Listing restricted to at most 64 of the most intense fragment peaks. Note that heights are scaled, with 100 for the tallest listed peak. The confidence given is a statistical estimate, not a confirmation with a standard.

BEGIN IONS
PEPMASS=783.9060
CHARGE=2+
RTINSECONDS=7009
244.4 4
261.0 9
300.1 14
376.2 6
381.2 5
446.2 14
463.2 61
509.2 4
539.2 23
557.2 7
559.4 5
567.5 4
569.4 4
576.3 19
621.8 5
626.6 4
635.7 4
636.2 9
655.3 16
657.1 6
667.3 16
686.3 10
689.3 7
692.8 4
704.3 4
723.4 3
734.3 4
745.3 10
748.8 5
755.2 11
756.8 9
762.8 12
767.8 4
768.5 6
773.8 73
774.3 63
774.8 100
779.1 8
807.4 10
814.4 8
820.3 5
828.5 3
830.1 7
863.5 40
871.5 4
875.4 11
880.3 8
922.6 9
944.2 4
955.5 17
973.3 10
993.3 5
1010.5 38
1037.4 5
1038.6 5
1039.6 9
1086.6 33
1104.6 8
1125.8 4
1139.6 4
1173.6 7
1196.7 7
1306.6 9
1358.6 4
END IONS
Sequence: EQLGEFSSLISDNK - 99%
Mods: none
Share of listed intensity explained: 50%
Cleavages seen: 10 of 13
Source protein: ATP synthase subunit delta (atpH, S7V335)
Protein positions: 29-42
Order taken from the database: E1-Q2, N13-K14
Annotation:
- 261.0: y2
- 376.2: y3
- 446.2: y4-NH3
- 463.2: y4
- 539.2: b5-H2O
- 557.2: b5
- 576.3: y5
- 655.3: y12^2
- 686.3: b6-H2O
- 689.3: y6
- 704.3: b6
- 774.8: p-H2O^2
- 863.5: y8
- 1010.5: y9
- 1086.6: b10-H2O
- 1104.6: b10
- 1139.6: y10
- 1173.6: b11-H2O
- 1196.7: y11
- 1306.6: b12

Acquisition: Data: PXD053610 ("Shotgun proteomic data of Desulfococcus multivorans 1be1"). Source organism: Desulfococcus multivorans DSM 2059. Proteogenomic study of how Desulfobacteraceae sulfate-reducing bacteria achieve nutritional versatility. Desulfococcus multivorans 1be1 was grown on many single substrates (17 conditions), and whole-cell soluble proteomes from three biological replicates per substrate were profiled by shotgun LC-MS/MS to find substrate-specific and constitutive proteins. Sample conditions: strain: 1be1 (DSM 2059); material: cells; extract: whole-cell lysate, tryptic digest (soluble proteins, shotgun). Digestion enzyme: trypsin. Spectrometer: Bruker Daltonics amaZon series. MS2 resolution: low (0.5 m/z tolerance).